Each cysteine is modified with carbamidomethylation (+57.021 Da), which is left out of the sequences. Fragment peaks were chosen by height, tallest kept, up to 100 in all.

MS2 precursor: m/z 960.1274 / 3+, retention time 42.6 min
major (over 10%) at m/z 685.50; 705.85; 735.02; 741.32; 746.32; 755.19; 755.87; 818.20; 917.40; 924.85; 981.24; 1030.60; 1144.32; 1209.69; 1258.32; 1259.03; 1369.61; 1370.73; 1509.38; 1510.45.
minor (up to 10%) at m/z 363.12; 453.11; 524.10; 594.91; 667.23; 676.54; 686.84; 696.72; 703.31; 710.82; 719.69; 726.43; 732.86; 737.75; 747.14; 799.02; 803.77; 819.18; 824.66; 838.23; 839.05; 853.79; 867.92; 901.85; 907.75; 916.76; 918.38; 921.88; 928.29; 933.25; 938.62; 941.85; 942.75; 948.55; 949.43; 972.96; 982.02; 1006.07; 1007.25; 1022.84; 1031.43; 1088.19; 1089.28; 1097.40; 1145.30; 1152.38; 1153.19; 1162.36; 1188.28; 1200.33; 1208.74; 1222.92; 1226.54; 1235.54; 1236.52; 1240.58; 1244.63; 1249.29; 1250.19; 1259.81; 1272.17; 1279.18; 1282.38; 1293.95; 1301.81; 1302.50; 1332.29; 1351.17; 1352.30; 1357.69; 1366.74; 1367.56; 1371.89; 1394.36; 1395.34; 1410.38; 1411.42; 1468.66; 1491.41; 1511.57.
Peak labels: 685.50 = y12++, 1509.38 = b13+, 1369.61 = y12+, 755.19 = b13++, 1259.03 = b22++, 1510.45 = b13+ iso1, 705.85 = b12++, 1370.73 = y12+ iso1, 818.20 = y7+, 746.32 = b13-H2O++, 1030.60 = y9+, 917.40 = y8+, 981.24 = b17++, 735.02 = y13++, 1144.32 = y10+, 924.85 = b16++, 867.92 = b15++, 1031.43 = y9+ iso1, 696.72 = b12-H2O++, 1366.74 = b24++, 1279.18 = y22++, 363.12 = y3+, 1410.38 = b12+, 918.38 = y8+ iso1, 1468.66 = y13+, 1097.40 = y19++, 803.77 = b14++, 1152.38 = b20++, 1411.42 = b12+ iso1, 667.23 = b6-H2O+, 1145.30 = y10+ iso1, 819.18 = y7+ iso1, 1282.38 = b11+, 1235.54 = y21++, 703.31 = y6+, 799.02 = y14++
Proposed peptides:
1. ASYSM(+15.99)EPSHFEQVPQNLVDQIVSEK (0.99)
PTMs: oxidation on M5; Formula: C125H192N32O44S; Precursor mass error: +3.9 ppm; Intensity explained: 69%; Bonds covered: 15 of 24; Protein: Elongation factor G (fusA, B2UMU2); Precursor neutral mass: 2877.360 Da; Residues whose order the peaks leave open: A1-Y3, M5-E6, P7-E11, I21-V22, S23-E24

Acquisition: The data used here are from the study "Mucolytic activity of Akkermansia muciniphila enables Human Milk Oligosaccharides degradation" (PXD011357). Sample species: Akkermansia muciniphila ATCC BAA-835. Experimental condition: strain: Muc T (ATCC BAA-835); material: cells; genotype: wild type; medium: basal medium with 0.5% purified mucin; time: 15 h. The peptides result from digestion with trypsin. Acquisition: CID on LTQ Orbitrap. The fragment scans are low resolution (about ±0.5 m/z).